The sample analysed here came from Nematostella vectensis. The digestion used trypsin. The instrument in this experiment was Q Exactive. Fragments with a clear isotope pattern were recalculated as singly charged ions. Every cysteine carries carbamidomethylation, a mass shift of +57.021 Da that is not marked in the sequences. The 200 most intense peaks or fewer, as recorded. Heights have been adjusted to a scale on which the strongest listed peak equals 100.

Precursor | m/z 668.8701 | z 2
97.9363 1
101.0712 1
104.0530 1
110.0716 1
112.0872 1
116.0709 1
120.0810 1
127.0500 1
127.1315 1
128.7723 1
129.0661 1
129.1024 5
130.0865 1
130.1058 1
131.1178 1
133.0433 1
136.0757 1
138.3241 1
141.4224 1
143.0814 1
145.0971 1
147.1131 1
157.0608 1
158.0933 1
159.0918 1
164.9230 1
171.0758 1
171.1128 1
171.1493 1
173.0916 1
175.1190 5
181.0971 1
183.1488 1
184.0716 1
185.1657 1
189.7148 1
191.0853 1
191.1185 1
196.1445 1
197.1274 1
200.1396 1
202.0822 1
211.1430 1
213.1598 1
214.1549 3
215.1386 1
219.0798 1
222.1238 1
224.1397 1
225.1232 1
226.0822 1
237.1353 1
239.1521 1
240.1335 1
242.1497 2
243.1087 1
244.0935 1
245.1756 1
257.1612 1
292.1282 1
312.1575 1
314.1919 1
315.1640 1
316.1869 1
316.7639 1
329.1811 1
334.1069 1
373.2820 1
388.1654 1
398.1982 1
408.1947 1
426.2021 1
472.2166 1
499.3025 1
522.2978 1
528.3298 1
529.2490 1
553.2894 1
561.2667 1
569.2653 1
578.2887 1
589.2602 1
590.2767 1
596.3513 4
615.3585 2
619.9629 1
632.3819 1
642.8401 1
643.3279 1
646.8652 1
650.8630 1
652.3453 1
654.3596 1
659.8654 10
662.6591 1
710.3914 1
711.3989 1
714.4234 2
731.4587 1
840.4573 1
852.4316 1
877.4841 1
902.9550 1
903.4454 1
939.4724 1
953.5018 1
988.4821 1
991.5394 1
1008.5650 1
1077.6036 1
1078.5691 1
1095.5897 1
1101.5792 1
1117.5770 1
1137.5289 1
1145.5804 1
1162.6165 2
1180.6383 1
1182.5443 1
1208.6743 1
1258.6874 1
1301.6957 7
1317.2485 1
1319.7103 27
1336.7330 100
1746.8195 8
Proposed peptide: QLSNYVSTLRR
How sure: 60%
Measured neutral mass: 1335.726 Da
Fragment matches: 175.1190 is y1+, 632.3819 is y5+, 731.4587 is y6+, 1008.5650 is y8+, 1095.5897 is y9+, 1208.6743 is y10+, 242.1497 is b2+, 329.1811 is b3+, 1162.6165 is b10+, 158.0933 is y1-NH3+, 314.1919 is y2-NH3+, 528.3298 is y4-NH3+, 615.3585 is y5-NH3+, 714.4234 is y6-NH3+, 877.4841 is y7-NH3+, 991.5394 is y8-NH3+, 1078.5691 is y9-NH3+, 224.1397 is b2-H2O+, 225.1232 is b2-NH3+, 312.1575 is b3-NH3+, 426.2021 is b4-NH3+, 589.2602 is b5-NH3+, 1145.5804 is b10-NH3+, 101.0712 is a1+, 214.1549 is a2+, 659.8654 is p-H2O++, 1336.7330 is p+, 112.0872 is Imm-R-NH3, 136.0757 is Imm-Y